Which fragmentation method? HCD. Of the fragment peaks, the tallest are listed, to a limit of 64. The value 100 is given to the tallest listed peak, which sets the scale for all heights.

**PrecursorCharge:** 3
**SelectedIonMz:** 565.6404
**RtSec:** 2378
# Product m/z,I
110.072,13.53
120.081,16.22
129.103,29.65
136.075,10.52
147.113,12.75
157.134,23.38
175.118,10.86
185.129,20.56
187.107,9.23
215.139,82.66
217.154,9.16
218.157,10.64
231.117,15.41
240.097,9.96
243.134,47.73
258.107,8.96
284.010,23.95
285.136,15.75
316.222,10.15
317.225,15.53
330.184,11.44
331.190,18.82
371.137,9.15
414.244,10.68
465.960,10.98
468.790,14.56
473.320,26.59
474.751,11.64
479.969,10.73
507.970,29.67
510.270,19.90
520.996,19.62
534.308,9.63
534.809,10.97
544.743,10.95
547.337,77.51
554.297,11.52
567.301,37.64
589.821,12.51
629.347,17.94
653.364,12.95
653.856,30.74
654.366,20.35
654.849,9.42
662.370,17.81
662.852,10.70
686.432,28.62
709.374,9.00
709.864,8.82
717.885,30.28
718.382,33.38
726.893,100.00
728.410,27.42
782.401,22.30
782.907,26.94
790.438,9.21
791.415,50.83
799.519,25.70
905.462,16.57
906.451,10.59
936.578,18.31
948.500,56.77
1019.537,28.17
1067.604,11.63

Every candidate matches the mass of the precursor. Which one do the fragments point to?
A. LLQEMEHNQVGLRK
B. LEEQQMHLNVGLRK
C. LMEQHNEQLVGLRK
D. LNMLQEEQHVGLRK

The answer is B, LEEQQMHLNVGLRK.

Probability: 99%
Ion assignments:
- 110.072: Imm-H
- 129.103: y1-H2O
- 147.113: y1
- 215.139: a2
- 240.097: int(EQ-H2O)
- 243.134: b2
- 258.107: int(EQ)
- 468.790: y8(2+)
- 473.320: y4
- 534.308: y9(2+)
- 534.809: y9(2+) M+1
- 589.821: y10-NH3(2+)
- 653.856: y11-NH3(2+)
- 662.370: y11(2+)
- 686.432: y6
- 717.885: y12-H2O(2+)
- 718.382: y12-NH3(2+)
- 726.893: y12(2+)
- 782.401: y13-H2O(2+)
- 782.907: y13-NH3(2+)
- 791.415: y13(2+)
- 799.519: y7
- 936.578: y8
- 1067.604: y9